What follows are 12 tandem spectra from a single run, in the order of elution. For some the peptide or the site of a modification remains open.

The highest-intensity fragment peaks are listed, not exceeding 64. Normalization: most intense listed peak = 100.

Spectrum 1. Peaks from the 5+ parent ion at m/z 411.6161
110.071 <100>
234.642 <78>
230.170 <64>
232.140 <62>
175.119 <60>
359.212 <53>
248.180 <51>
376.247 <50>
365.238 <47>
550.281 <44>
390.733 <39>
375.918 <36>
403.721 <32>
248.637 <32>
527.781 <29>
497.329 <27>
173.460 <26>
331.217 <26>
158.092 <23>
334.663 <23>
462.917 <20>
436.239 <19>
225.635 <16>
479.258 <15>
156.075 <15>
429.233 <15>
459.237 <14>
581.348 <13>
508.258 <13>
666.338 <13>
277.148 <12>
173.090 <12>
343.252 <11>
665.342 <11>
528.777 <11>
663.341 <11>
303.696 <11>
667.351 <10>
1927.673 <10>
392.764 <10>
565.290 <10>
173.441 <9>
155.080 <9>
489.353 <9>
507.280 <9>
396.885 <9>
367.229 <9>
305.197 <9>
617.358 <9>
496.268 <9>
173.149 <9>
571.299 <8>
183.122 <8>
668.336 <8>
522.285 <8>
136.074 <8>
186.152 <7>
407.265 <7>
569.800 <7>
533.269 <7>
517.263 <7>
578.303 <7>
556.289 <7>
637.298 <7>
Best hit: not identified

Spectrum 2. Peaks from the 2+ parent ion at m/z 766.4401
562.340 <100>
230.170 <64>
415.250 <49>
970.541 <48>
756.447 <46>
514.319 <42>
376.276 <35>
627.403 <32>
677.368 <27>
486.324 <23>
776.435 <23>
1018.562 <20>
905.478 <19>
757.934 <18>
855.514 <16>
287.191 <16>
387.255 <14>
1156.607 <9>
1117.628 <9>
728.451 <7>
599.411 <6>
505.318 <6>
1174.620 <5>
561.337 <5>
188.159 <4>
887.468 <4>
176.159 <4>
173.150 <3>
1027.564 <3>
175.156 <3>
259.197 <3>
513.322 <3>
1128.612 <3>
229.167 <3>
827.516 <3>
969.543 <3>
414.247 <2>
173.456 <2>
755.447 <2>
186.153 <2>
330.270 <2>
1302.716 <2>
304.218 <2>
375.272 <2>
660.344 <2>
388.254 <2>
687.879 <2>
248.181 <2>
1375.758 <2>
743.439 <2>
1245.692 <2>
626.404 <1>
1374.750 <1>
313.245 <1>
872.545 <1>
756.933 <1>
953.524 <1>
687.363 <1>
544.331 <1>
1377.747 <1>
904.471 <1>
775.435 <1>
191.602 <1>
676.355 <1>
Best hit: [+229.1629]-GQVLEVDGEK[+229.1629] [almost certain, 99%]
Peak assignments: 230.170 cleaved tag, 259.197 a1, 287.191 b1, 376.276 y1, 387.255 a2, 415.250 b2, 486.324 a3, 505.318 y2, 514.319 b3, 544.331 y3-H2O, 562.340 y3, 599.411 a4, 627.403 b4, 660.344 y4-NH3, 677.368 y4, 728.451 a5, 756.447 b5, 757.934 p-NH3²⁺, 776.435 y5, 827.516 a6, 855.514 b6, 887.468 y6-H2O, 905.478 y6, 970.541 b7, 1018.562 y7, 1027.564 b8, 1117.628 y8, 1128.612 a9, 1156.607 b9, 1245.692 y9

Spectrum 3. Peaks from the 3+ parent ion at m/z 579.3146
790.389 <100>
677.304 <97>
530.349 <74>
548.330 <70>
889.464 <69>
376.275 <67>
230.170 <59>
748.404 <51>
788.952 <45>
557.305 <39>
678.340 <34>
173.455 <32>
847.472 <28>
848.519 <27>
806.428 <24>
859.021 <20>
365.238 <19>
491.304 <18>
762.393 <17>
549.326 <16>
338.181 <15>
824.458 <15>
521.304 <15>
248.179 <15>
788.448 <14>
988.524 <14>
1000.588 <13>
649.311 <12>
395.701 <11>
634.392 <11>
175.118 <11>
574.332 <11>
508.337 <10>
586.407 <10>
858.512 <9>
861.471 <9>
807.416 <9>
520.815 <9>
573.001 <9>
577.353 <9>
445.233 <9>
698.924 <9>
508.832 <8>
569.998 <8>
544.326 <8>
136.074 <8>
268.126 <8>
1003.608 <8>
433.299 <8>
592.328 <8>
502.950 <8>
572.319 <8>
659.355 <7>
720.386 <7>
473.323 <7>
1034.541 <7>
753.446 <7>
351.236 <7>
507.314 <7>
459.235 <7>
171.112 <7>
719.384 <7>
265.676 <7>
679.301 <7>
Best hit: [+229.1629]-TGC[+57.0215]EIVVAEGDK[+229.1629] [almost certain, 99%]
Peak assignments: 171.112 internal-VA, 230.170 cleaved tag, 376.275 y1, 491.304 y2, 521.304 y8-H2O²⁺, 548.330 y3, 659.355 y4-H2O, 677.304 b4, 748.404 y5, 790.389 b5, 847.472 y6, 861.471 a6, 889.464 b6, 988.524 b7

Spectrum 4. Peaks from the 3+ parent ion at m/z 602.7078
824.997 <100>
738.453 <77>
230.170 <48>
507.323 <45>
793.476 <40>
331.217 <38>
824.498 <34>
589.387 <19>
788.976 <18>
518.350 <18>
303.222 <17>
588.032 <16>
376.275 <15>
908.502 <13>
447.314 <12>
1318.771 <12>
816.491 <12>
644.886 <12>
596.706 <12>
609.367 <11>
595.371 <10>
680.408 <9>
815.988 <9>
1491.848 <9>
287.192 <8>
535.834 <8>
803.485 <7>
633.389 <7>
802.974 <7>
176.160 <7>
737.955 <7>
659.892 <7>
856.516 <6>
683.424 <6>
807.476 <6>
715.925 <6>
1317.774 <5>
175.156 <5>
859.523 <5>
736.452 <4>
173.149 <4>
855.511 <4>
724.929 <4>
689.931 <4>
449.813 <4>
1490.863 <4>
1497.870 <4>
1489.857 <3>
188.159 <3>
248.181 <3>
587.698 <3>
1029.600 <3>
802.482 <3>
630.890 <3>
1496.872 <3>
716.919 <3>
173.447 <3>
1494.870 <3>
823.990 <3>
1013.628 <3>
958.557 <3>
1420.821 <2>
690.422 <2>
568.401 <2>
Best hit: [+229.1629]-TPLK[+229.1629]DGFAAAK[+229.1629] [almost certain, 99%]
Peak assignments: 230.170 cleaved tag, 303.222 a1, 331.217 b1, 376.275 y1, 447.314 y2, 449.813 b4²⁺, 507.323 b5²⁺, 518.350 y3, 535.834 b6²⁺, 568.401 internal-PLK[+229.1629], 589.387 y4, 596.706 p-H2O³⁺, 609.367 b7²⁺, 633.389 y8²⁺, 644.886 b8²⁺, 680.408 b9²⁺, 683.424 internal-PLK[+229.1629]D, 689.931 y9²⁺, 715.925 b10²⁺, 736.452 y5, 738.453 y10²⁺, 793.476 y6, 908.502 y7

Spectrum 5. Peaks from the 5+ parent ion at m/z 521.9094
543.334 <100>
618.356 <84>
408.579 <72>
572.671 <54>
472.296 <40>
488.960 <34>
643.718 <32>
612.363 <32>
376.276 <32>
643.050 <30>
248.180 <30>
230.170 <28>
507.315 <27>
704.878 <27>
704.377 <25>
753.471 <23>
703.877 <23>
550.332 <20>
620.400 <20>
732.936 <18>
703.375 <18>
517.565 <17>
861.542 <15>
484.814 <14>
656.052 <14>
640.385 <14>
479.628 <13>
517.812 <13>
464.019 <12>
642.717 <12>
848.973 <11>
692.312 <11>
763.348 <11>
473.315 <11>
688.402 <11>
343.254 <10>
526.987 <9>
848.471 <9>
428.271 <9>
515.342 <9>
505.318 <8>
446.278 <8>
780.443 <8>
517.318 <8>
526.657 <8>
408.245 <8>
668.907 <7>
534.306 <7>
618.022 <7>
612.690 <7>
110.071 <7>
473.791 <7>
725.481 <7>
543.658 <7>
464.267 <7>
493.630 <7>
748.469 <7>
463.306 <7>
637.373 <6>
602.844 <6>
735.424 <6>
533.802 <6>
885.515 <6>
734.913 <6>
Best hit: not identified

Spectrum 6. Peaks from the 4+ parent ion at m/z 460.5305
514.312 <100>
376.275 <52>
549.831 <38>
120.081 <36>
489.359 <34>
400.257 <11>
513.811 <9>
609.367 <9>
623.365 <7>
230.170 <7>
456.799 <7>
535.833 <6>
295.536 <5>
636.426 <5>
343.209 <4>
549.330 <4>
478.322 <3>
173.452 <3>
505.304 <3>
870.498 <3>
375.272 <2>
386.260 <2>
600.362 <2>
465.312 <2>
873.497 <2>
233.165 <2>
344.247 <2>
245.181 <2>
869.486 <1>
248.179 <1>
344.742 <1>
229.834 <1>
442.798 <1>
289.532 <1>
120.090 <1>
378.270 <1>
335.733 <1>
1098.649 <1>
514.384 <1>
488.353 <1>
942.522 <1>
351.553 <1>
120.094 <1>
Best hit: no confident match

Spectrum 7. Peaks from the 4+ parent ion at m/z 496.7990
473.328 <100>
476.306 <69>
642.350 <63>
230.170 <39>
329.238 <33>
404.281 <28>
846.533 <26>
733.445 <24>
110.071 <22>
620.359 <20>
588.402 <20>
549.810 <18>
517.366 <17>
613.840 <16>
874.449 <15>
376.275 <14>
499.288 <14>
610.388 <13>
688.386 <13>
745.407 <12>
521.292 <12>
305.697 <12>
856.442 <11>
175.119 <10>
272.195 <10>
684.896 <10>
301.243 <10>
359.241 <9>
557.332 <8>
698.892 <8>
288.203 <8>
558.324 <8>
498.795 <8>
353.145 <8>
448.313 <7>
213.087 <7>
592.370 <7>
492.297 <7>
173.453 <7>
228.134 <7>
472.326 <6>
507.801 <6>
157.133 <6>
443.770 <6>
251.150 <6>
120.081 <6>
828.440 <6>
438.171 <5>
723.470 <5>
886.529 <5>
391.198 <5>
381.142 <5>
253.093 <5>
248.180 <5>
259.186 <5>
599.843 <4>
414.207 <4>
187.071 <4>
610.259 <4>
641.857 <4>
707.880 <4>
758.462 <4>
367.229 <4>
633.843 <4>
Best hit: no reliable match

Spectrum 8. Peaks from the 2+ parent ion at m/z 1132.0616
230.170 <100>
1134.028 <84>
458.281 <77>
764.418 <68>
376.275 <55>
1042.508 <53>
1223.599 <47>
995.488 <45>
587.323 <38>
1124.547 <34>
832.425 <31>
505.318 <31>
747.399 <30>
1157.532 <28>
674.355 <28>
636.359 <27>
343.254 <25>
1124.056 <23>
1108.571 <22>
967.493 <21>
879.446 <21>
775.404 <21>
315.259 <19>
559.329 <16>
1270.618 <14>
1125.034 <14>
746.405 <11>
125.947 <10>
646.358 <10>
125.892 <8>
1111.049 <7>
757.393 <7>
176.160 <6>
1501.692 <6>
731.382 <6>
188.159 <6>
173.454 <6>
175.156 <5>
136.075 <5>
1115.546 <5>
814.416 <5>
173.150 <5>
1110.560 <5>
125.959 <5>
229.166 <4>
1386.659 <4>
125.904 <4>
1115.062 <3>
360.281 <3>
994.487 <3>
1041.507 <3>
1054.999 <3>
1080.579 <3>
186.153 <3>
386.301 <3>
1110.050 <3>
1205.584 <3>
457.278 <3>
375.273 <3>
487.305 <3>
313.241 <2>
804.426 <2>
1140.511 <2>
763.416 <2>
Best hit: unassigned
Part of the spectrum fits: [+229.1629]-LDESTGYIDYDQMEK[+229.1629] (2+, m/z 1133.05): 376.275 y1, 458.281 b2, 505.318 y2, 587.323 b3, 636.359 y3, 674.355 b4, 764.418 y4, 775.404 b5, 832.425 b6, 879.446 y5, 995.488 b7, 1042.508 y6, 1108.571 b8, 1157.532 y7, 1223.599 b9, 1270.618 y8, 1386.659 b10, 1501.692 b11

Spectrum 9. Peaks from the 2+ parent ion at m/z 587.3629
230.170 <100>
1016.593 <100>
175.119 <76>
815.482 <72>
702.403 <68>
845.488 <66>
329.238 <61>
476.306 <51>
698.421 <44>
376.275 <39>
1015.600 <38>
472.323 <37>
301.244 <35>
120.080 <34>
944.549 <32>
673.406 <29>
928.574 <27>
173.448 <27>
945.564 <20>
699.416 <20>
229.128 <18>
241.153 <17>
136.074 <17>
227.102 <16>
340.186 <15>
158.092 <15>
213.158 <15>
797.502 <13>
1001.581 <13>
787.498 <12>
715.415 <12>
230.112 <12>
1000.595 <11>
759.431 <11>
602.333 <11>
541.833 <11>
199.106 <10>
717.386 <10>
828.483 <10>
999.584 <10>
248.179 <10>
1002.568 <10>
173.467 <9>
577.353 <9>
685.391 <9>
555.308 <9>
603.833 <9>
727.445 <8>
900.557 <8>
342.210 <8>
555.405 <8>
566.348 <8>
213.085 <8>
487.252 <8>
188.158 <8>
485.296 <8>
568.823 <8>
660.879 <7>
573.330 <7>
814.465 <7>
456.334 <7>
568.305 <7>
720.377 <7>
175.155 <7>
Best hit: [+229.1629]-VLSTGQLAR [about even, 40%]; or another sequence or form [about even, 60%]
Peak assignments: 158.092 y1-NH3, 175.119 y1, 229.128 y2-NH3, 230.170 cleaved tag, 301.244 a1, 329.238 b1, 342.210 y3-NH3, 815.482 b6, 845.488 y8, 928.574 b7, 999.584 b8, 1000.595 b8 isotope

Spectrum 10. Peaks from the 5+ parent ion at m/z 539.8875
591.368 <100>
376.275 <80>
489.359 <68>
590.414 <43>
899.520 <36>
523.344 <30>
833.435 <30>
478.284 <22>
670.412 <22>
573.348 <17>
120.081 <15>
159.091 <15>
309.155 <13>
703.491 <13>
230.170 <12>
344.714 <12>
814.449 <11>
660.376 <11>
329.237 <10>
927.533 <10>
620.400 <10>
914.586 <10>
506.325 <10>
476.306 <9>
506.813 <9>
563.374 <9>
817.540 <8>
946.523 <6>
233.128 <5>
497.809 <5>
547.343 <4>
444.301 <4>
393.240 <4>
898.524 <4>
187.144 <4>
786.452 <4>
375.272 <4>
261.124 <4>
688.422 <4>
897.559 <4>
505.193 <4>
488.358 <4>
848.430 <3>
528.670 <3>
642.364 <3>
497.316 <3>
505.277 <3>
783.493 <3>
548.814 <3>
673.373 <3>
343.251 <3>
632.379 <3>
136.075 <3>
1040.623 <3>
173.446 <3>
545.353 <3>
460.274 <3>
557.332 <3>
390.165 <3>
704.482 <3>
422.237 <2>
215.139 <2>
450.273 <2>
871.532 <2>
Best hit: [+229.1629]-LTESPGLINSSPYEDGWMIK[+229.1629] [almost certain, 99%]
Peak assignments: 136.075 imm Y, 159.091 imm W, 230.170 cleaved tag, 343.251 b1, 376.275 y1, 390.165 internal-PYE, 444.301 b2, 489.359 y2, 505.193 internal-PYED, 545.353 a3, 573.348 b3, 620.400 y3, 632.379 a4, 642.364 b4-H2O, 660.376 b4, 786.452 a6, 814.449 b6, 927.533 b7, 1040.623 b8
Probably mixed in: [+229.1629]-VFNQDLFFK[+229.1629] (3+, m/z 539.31): 476.306 b2, 523.344 y2, 670.412 y3, 783.493 y4, 833.435 b5, 898.524 y5, 946.523 b6

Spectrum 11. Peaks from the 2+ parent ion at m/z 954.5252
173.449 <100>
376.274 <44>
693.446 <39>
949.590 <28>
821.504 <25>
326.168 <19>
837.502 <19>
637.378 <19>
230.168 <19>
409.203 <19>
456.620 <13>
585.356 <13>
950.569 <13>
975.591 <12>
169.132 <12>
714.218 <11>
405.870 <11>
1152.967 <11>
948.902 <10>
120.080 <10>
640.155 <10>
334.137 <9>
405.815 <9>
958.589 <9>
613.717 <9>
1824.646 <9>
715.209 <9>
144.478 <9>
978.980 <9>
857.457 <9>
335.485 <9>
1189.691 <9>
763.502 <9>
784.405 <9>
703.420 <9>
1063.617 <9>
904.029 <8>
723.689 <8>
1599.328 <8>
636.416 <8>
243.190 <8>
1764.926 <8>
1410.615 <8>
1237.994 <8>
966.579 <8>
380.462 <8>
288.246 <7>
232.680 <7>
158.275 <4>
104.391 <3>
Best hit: none found

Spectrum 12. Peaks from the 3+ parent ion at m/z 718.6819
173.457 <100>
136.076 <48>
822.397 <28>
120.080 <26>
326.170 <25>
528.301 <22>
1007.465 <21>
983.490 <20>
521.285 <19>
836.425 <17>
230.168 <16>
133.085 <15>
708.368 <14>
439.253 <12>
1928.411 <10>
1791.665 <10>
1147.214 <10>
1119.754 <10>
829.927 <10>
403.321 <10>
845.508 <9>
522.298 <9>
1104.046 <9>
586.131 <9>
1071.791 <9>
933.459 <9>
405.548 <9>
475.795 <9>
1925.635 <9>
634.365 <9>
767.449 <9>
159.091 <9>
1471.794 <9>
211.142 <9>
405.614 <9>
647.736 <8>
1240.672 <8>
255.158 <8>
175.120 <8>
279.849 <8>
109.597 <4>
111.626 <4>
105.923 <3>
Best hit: no reliable match

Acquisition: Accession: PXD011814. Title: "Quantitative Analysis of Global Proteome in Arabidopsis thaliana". The sample was obtained from Arabidopsis thaliana. The sample: material: seedling. The proteins were cleaved with trypsin. Recorded with HCD fragmentation (instrument: Q Exactive).